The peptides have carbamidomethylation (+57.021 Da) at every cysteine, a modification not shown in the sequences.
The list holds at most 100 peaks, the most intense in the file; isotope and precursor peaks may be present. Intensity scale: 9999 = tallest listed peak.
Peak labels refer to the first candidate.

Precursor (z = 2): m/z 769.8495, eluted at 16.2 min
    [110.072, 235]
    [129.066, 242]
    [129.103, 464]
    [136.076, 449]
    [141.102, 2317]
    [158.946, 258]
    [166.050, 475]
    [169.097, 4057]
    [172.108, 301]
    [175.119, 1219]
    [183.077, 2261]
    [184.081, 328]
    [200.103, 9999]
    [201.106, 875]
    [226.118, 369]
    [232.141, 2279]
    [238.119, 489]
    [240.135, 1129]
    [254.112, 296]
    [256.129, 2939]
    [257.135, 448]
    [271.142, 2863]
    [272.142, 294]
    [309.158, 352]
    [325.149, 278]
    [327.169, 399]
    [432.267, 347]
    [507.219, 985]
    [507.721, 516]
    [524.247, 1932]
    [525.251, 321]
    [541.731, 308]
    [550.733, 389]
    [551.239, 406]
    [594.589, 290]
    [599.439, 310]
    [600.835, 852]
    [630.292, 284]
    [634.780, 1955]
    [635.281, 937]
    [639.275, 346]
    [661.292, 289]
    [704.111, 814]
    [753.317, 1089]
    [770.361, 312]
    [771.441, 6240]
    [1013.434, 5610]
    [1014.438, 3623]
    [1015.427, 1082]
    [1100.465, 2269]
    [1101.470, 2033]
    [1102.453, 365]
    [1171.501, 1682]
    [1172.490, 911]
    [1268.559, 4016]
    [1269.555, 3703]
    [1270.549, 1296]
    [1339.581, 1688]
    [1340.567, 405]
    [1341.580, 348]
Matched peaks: 200.103 (b2) | 1013.434 (y8) | 169.097 (internal-AP) | 1268.559 (y11) | 1269.555 (y11 iso1) | 1014.438 (y8 iso1) | 256.129 (internal-PAS) | 271.142 (b3) | 141.102 (internal-AP-28) | 232.141 (y2) | 1100.465 (y9) | 183.077 (b2-17) | 1101.470 (y9 iso1) | 634.780 (y11^2) | 524.247 (y4) | 1339.581 (y12) | 1171.501 (y10) | 1270.549 (y11 iso2) | 175.119 (y1) | 240.135 (internal-APA) | 753.317 (y6) | 507.219 (y8^2) | 635.281 (y11^2 iso1) | 201.106 (b2 iso1) | 507.721 (y8^2 iso1) | 238.119 (internal-PAS-18) | 136.076 (immonium Y) | 257.135 (internal-PAS iso1) | 551.239 (y9^2 iso1) | 327.169 (internal-APAS) | 550.733 (y9^2) | 639.275 (y5) | 184.081 (b2-17 iso1) | 525.251 (y4 iso1) | 541.731 (y9-18^2) | 172.108 (a2) | 254.112 (b3-17) | 272.142 (b3 iso1) | 661.292 (y12-18^2) | 630.292 (internal-PASPYN)
Call: AQAPASPYNDYEGR
Est. probability: 0.99
Modifications: none; Elemental formula: C66H95N19O24; Calculated monoisotopic mass: 1537.6797 Da; Error: +3.1 ppm; Intensity explained: 82%; Bonds covered: 10 of 13; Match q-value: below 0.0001; Protein match: Retinoic acid-induced protein 3 (Gprc5a, Q8BHL4); Position in protein: 339-352; Protein's organism: Mus musculus; Measured neutral mass: 1537.684 Da; Residues whose order the peaks leave open: A1-Q2, P7-Y8, Y11-E12

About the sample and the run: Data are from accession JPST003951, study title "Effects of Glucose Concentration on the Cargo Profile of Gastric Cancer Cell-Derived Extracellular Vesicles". The sample material stems from Mus musculus. The protease used was trypsin. Which instrument? Q Exactive.